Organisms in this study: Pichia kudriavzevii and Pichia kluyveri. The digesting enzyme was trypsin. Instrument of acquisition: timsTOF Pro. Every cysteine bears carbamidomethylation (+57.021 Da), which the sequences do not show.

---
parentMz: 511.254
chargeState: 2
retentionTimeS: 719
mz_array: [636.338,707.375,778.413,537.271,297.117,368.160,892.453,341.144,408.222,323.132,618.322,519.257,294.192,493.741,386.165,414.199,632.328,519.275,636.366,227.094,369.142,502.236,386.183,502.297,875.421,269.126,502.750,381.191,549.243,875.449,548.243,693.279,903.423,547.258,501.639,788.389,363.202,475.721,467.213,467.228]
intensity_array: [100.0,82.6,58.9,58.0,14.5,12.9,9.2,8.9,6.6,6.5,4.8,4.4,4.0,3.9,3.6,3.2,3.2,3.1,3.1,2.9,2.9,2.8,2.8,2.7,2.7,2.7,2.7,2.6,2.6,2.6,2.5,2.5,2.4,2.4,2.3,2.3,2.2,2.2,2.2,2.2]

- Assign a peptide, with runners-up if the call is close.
  1. ENAAVENFK | high

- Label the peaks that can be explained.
  408.222: y(3), 537.271: y(4), 636.338: y(5), 707.375: y(6), 778.413: y(7), 892.453: y(8), 386.165: b(4), 519.257: y(4)-H2O, 618.322: y(5)-H2O, 381.191: y(7)-NH3^2, 875.421: y(8)-NH3, 297.117: b(3)-H2O, 368.160: b(4)-H2O, 369.142: b(4)-NH3, 467.228: b(5)-H2O, 414.199: internal AVEN

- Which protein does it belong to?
  Uncharacterized protein (JL09_g867, A0A099P4L6, Pichia kudriavzevii), residues 15 to 23 (not unique: other genes encoding it, 3).

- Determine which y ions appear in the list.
  y3, y4, y5, y6, y7 and y8.

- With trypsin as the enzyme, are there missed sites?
  None.